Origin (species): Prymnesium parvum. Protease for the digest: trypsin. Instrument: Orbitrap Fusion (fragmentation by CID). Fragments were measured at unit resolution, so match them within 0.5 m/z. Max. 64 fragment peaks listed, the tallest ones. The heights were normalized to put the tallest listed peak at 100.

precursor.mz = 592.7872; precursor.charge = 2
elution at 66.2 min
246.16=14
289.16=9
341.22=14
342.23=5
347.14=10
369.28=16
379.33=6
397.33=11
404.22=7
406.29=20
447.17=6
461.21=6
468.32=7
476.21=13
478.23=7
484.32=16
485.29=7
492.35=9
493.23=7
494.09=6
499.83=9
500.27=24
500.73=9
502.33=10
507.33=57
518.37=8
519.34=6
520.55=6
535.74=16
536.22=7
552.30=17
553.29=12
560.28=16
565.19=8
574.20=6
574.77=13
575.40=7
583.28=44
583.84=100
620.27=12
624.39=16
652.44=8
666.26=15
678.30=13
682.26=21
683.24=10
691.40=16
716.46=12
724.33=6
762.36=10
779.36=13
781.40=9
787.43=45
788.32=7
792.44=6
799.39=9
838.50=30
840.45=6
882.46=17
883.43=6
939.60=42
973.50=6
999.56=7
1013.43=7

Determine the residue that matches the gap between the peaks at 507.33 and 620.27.
The interval measures 112.94 and matches leucine or isoleucine (L/I), residue mass 113.08.

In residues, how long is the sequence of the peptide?
The peptide is 11 residues long.

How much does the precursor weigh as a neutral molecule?
Result 1183.560 Da; calc: (m/z − 1.00728) × 2.

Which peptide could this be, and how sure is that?
NMTFAITGSSR
Confidence: 0.99

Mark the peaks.
parent-H2O++ 583.84 | y5 507.33 | y9 939.60 | y8 838.50 | y4 406.29 | y7 691.40 | y10++ 535.74 | b2 246.16 | b6 678.30 | b7 779.36 | b4-H2O 476.21 | y6 620.27 | b7-NH3 762.36 | b3 347.14 | b5 565.19

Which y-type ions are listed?
y4, y5, y6, y7, y8, y9 and y10.